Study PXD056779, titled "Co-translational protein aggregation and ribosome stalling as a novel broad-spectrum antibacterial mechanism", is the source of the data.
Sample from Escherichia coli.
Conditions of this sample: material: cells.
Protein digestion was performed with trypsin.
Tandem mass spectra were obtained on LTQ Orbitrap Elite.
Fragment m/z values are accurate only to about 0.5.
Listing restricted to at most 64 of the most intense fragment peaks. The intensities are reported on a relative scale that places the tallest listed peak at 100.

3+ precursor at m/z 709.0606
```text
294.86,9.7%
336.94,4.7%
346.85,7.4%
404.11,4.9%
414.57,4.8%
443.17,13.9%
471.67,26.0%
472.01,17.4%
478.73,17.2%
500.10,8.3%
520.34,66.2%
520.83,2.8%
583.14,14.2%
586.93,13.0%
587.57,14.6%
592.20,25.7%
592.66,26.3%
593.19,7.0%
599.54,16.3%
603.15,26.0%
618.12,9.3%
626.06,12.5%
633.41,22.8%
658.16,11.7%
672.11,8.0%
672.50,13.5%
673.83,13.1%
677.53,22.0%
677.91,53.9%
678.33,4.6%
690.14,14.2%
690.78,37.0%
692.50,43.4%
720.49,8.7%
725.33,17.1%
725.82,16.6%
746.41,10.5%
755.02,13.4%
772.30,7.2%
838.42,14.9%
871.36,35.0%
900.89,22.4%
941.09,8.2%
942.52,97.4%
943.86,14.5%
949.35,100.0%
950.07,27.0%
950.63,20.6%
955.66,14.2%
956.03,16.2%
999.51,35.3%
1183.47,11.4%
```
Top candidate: KVPPEPVHADIPVGAVSDVKA
ID confidence: probable
Competing matches: none
Mods: none; Formula: C96H157N25O29; Theoretical neutral mass: 2124.1579 Da; Precursor error: +1.0 ppm; Backbone bonds with an ion: 8 of 20; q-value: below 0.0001
Fragment assignments: {"404.11": "b4-H2O", "471.67": "y10++", "592.66": "b11++", "618.12": "y6", "690.14": "y14++", "690.78": "b13++", "746.41": "y8", "838.42": "b17-H2O++", "900.89": "y18++", "942.52": "y10", "949.35": "y19++", "955.66": "b9", "999.51": "y20++", "1183.47": "b11"}